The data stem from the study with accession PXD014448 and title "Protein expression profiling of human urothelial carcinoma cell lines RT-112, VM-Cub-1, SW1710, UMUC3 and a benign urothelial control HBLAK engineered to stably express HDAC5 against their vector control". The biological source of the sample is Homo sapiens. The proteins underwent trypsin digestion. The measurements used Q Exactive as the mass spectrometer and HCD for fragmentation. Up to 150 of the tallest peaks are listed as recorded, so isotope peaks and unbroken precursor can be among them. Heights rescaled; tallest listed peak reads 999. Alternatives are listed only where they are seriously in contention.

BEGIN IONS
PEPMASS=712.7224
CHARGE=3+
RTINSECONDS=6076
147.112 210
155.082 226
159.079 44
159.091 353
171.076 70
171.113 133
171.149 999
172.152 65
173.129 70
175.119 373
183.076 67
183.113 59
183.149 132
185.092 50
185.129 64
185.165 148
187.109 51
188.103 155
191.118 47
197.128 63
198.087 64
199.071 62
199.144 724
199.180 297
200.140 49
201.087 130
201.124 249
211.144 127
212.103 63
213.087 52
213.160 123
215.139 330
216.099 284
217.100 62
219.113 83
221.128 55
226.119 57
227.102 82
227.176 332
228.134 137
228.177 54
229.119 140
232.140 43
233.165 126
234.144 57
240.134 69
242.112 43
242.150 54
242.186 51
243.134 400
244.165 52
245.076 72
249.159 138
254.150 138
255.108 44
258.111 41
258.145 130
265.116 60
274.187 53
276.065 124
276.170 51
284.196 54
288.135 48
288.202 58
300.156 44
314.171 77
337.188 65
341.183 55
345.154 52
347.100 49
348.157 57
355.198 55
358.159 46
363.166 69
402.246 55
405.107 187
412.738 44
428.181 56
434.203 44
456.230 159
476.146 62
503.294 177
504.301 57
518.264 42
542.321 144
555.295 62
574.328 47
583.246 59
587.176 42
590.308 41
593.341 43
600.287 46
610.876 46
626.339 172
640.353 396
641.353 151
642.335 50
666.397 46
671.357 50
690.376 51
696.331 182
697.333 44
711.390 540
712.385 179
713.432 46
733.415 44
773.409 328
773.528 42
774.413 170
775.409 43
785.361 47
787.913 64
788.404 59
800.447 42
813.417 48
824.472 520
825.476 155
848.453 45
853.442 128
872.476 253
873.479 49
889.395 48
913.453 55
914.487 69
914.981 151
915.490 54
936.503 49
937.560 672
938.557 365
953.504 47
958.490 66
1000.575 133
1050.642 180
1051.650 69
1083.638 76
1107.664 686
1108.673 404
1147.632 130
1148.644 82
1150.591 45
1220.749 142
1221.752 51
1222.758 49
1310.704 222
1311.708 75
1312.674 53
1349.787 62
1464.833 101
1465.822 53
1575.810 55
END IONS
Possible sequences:
1) VVIEAC[Carbamidomethyl]DELGIILAHTNLR [almost certain]
PTMs: carbamidomethylation on C6
Elemental formula: C93H158N26O29S
Precursor error: +2.1 ppm
Intensity explained: 38%
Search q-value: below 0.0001
Protein: Bifunctional purine biosynthesis protein ATIC (ATIC, P31939)
Residues: 570-588
Order not fixed by the main ion series: I3-E4, A5-D7, L13-A14
Ions assigned: 171.149: a2, 172.152: a2 isotope, 175.119: y1, 199.144: b2, 284.196: LGI internal, 288.202: y2, 300.156: ELG internal, 314.171: IEA internal, 347.100: AC[Carbamidomethyl]D internal, 358.159: DEL internal, 402.246: y3, 405.107: C[Carbamidomethyl]DE internal, 412.738: y7++, 476.146: EAC[Carbamidomethyl]D internal, 503.294: y4, 504.301: y4 isotope, 610.876: y11++, 640.353: y5, 641.353: y5 isotope, 666.397: y12-H2O++, 824.472: y7, 825.476: y7 isotope, 848.453: y15++, 937.560: y8, 938.557: y8 isotope, 1050.642: y9, 1051.650: y9 isotope, 1107.664: y10, 1108.673: y10 isotope, 1220.749: y11, 1221.752: y11 isotope, 1222.758: y11 2nd isotope, 1312.674: b12, 1349.787: y12